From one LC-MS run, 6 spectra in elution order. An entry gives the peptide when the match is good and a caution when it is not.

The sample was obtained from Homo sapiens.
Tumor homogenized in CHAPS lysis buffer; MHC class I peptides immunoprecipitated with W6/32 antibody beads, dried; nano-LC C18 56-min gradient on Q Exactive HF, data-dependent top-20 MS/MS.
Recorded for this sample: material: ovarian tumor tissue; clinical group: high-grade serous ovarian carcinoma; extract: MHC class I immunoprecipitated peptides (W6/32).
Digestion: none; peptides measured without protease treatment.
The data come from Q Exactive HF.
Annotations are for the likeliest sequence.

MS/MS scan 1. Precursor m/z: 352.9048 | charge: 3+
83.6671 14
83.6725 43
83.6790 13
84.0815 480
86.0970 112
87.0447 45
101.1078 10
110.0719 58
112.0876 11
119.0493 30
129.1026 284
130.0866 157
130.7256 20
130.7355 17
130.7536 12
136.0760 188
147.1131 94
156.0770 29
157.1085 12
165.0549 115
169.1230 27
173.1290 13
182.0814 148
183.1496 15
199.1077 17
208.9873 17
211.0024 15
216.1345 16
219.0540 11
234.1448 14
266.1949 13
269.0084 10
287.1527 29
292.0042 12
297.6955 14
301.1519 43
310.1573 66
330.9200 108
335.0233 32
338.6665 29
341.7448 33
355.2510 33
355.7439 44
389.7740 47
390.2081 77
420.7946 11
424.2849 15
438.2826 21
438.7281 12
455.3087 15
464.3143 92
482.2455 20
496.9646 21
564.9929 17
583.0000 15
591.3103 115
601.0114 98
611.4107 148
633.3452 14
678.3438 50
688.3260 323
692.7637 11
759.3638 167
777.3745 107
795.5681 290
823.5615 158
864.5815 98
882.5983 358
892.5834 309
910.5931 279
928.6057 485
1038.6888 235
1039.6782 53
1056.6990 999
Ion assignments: y1 = 147.1131 | y2 = 234.1448 | b4 = 455.3087 | b5 = 611.4107 | b6(2+) = 355.7439 | b7 = 823.5615 | b8 = 910.5931 | y1-H2O = 129.1026 | y1-NH3 = 130.0866 | y2-H2O = 216.1345 | b4-NH3 = 438.2826 | b5-NH3(2+) = 297.6955 | b8-H2O = 892.5834 | a7 = 795.5681 | a8 = 882.5983 | prec = 1056.6990 | K-NH3 immonium = 84.0815 | L/I immonium = 86.0970 | K immonium = 101.1078 | R-NH3 immonium = 112.0876
Peptide: RLGKRVLSK
Conf.: 95%
Backbone bonds with an ion: 5 of 8
Protein's organism: Homo sapiens
Residues whose order the peaks leave open: R1-K4

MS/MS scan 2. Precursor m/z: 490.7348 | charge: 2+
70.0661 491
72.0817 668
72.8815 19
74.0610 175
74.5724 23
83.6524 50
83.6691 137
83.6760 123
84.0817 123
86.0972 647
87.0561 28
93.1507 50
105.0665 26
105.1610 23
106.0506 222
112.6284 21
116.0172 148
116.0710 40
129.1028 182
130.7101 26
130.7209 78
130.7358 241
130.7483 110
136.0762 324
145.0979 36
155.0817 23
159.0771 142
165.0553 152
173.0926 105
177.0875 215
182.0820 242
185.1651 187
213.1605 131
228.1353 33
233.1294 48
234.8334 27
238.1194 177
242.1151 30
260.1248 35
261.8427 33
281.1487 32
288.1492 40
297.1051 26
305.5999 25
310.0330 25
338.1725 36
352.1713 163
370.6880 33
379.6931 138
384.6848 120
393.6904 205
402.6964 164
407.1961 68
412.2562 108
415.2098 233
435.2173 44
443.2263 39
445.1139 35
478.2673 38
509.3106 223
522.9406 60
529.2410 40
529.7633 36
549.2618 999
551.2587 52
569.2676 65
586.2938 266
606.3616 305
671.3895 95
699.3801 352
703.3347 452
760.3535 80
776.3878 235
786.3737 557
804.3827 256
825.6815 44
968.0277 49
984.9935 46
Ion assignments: y1 = 106.0506 | y2 = 177.0875 | b2 = 288.1492 | b3 = 435.2173 | b5 = 549.2618 | b7 = 703.3347 | b7(2+) = 352.1713 | b8 = 804.3827 | b8(2+) = 402.6964 | y2-H2O = 159.0771 | y3-H2O = 260.1248 | b8-H2O = 786.3737 | b8-H2O(2+) = 393.6904 | a8 = 776.3878 | P immonium = 70.0661 | T immonium = 74.0610
Peptide: RMFGGPGTAS
Conf.: 95%
Backbone bonds with an ion: 6 of 9
Protein's organism: Homo sapiens
Residues whose order the peaks leave open: R1-M2, P6-G7

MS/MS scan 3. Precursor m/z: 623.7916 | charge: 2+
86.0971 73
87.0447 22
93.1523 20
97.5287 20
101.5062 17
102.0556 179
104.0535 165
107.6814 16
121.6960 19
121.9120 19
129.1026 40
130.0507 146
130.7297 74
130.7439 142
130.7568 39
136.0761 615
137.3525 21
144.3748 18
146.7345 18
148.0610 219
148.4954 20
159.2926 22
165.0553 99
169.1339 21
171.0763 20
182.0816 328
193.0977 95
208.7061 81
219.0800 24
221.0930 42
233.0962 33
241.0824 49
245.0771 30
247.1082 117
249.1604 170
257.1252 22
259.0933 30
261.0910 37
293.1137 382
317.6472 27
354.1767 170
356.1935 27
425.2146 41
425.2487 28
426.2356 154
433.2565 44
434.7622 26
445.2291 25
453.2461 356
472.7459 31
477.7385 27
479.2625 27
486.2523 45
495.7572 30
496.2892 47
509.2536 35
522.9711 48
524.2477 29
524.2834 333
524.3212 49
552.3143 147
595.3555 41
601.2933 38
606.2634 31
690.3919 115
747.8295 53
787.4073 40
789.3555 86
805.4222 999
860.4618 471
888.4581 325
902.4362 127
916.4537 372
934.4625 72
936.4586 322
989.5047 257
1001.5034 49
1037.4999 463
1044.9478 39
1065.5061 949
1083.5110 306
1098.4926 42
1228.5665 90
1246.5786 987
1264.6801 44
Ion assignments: y1 = 182.0816 | y8 = 1083.5110 | b3 = 433.2565 | b5 = 690.3919 | b6 = 805.4222 | b7 = 936.4586 | b8 = 1065.5061 | y2-H2O = 293.1137 | b6-H2O = 787.4073 | b8-H2O(2+) = 524.2477 | a2 = 249.1604 | prec = 1246.5786 | L/I immonium = 86.0971 | E immonium = 102.0556 | M immonium = 104.0535 | Y immonium = 136.0761
Peptide: YLRKEDMEY
Conf.: 95%
Backbone bonds with an ion: 6 of 8
Protein's organism: Homo sapiens
Residues whose order the peaks leave open: L2-R3, K4-E5

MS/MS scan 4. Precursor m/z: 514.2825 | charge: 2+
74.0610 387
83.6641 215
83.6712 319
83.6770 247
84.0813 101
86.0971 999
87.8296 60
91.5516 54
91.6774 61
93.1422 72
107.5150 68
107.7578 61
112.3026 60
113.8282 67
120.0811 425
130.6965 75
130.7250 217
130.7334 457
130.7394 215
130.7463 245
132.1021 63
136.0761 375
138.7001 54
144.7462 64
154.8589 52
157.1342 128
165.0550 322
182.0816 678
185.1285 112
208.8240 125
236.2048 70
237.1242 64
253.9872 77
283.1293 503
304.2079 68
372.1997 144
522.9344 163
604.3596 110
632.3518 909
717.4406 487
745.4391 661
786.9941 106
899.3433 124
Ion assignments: y1 = 182.0816 | y2 = 283.1293 | b3 = 372.1997 | b5 = 632.3518 | b6 = 745.4391 | a5 = 604.3596 | a6 = 717.4406 | T immonium = 74.0610 | L/I immonium = 86.0971 | F immonium = 120.0811 | Y immonium = 136.0761
Peptide: SQRIFITY
Conf.: 80%

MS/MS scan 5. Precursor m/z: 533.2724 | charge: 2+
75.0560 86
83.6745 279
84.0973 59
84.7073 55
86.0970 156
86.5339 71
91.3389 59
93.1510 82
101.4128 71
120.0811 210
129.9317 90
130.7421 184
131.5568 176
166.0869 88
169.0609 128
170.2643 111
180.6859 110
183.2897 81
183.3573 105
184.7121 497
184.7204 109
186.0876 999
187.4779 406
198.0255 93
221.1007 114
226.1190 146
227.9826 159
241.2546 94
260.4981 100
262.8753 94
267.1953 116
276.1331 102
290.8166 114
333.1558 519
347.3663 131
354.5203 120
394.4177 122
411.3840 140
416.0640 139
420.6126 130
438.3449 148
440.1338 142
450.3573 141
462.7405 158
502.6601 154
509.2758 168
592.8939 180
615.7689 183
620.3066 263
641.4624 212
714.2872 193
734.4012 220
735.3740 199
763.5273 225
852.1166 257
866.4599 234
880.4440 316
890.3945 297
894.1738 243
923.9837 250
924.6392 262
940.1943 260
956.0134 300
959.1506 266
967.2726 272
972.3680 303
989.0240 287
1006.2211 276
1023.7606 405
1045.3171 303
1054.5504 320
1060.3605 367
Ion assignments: y1 = 166.0869 | y5 = 620.3066 | b2 = 186.0876 | b3 = 333.1558 | y2-H2O = 276.1331 | b2-NH3 = 169.0609 | L/I immonium = 86.0970 | F immonium = 120.0811
Peptide: GQFLPQTQF
Conf.: 60%

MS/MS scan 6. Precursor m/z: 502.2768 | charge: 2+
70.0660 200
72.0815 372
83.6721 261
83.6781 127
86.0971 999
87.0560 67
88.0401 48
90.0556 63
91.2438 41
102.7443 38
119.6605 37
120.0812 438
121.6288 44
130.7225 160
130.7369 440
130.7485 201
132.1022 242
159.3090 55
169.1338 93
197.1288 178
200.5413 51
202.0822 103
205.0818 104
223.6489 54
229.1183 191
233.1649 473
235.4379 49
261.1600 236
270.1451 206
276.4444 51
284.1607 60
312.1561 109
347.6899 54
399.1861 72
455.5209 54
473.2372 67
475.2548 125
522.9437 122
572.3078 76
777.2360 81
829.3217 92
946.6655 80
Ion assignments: y1 = 132.1022 | b2 = 261.1600 | b4 = 475.2548 | b5 = 572.3078 | y2-NH3 = 229.1183 | a2 = 233.1649 | int. PV-CO = 169.1338 | int. PV = 197.1288 | int. SN = 202.0822 | int. PVS = 284.1607 | int. VDP = 312.1561 | int. DPVS = 399.1861 | P immonium = 70.0660 | V immonium = 72.0815 | L/I immonium = 86.0971 | N immonium = 87.0560 | D immonium = 88.0401 | F immonium = 120.0812
Peptide: FIVDPVSNL
Conf.: 75%